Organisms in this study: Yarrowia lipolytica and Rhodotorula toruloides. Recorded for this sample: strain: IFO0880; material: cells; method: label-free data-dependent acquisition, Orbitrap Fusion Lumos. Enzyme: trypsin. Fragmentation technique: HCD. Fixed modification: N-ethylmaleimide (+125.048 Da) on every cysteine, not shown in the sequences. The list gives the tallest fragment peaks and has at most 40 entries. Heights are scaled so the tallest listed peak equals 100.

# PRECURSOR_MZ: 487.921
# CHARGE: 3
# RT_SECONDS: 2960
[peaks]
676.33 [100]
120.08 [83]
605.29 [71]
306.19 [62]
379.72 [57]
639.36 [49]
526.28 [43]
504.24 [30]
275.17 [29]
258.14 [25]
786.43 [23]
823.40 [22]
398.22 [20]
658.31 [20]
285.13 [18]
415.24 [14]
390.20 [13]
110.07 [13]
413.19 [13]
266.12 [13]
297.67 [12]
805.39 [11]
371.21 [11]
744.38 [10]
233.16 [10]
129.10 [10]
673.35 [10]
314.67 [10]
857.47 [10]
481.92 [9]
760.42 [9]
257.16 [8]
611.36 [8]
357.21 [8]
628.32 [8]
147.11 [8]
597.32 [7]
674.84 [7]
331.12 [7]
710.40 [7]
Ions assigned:
ion	m/z
y1	147.11
y2	275.17
y3	390.20
y4	504.24
y5	605.29
y6	676.33
y7	823.40
y11++	674.84
b3	398.22
b4	526.28
b5	639.36
b6	786.43
b7	857.47
y1-H2O	129.10
y2-H2O	257.16
y2-NH3	258.14
y7-H2O	805.39
a2	233.16
a5	611.36
p-H2O+++	481.92
internal-HQ	266.12
internal-FH	285.13
internal-TND	331.12
internal-FHQ	413.19
immonium H	110.07
immonium F	120.08
Peptide call: LFHQLFATNDQK
How sure: 0.99
Mods: none
Chemical formula: C67H100N18O19
Calculated monoisotopic mass: 1460.7412 Da
Share of listed intensity explained: 73%
Backbone bonds with an ion: 10 of 11
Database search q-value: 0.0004